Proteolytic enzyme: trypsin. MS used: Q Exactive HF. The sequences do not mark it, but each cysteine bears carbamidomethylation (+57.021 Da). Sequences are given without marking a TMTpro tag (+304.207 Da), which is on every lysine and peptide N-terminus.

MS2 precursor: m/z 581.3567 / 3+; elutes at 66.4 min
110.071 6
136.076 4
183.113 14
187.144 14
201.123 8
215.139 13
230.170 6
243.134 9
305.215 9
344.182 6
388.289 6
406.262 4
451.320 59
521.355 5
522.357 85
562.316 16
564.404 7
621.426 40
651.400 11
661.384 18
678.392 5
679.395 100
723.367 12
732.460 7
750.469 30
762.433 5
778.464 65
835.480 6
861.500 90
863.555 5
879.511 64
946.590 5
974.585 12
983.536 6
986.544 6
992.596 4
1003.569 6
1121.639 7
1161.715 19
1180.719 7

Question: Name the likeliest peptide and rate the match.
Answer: TSSVVTLEVAK, probability 99%

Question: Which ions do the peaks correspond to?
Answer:
183.11  internal VT-H2O
187.14  internal TL-CO
201.12  internal VT
215.14  internal TL
243.13  internal LE
305.22  cleaved tag
344.18  internal TLE
406.26  b1
451.32  y1
522.36  y2
562.32  b3-H2O
621.43  y3
651.40  a4
661.38  b4-H2O
679.40  b4
732.46  y4-H2O
750.47  y4
778.46  b5
861.50  b6-H2O
863.56  y5
879.51  b6
946.59  y6-H2O
974.59  b7-H2O
992.60  b7
1121.64  b8

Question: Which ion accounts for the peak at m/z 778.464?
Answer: Peak m/z 778.464 -> b5: the first 5 residues (TSSVV), charge 1+.

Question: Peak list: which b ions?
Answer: b1, b4, b5, b6, b7 and b8.